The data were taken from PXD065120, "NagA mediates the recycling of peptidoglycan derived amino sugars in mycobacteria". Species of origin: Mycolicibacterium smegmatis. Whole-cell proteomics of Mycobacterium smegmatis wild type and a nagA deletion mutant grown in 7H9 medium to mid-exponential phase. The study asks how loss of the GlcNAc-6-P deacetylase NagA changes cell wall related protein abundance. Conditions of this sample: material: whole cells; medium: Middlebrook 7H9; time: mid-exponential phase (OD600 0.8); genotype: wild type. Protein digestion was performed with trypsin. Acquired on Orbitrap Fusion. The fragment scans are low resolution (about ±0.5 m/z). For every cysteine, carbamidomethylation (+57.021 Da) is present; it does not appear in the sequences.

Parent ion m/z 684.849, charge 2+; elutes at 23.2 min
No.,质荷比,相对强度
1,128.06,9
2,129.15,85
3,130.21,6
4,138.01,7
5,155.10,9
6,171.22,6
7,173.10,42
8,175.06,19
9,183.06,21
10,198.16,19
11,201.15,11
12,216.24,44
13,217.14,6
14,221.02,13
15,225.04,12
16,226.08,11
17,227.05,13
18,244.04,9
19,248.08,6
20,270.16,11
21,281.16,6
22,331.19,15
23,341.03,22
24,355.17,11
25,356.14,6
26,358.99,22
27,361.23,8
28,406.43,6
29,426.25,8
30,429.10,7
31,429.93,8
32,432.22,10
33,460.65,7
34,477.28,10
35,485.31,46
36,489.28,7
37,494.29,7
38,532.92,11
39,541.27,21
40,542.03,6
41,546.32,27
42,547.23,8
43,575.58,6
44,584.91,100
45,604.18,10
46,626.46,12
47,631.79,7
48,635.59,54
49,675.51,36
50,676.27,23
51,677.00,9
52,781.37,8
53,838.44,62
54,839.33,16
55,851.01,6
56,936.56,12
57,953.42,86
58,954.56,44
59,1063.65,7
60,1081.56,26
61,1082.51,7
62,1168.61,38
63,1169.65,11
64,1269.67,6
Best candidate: VTSKDYEGKWR
Probability correct: 99%
Molecular formula: C61H93N17O19
Calculated mass: 1367.6834 Da
Explained intensity: 56%
Species: Mycolicibacterium smegmatis
Precursor neutral mass: 1367.683 Da
Assigned peaks: 175.06 y1, 361.23 y2, 489.28 y3, 546.32 y4, 675.51 y5, 838.44 y6, 953.42 y7, 477.28 y7++, 1081.56 y8, 541.27 y8++, 1168.61 y9, 584.91 y9++, 1269.67 y10, 635.59 y10++, 201.15 b2, 1063.65 y8-H2O, 626.46 y10-H2O++, 183.06 b2-H2O, 270.16 b3-H2O, 173.10 a2, 547.23 y4 isotope, 839.33 y6 isotope, 954.56 y7 isotope, 1082.51 y8 isotope, 1169.65 y9 isotope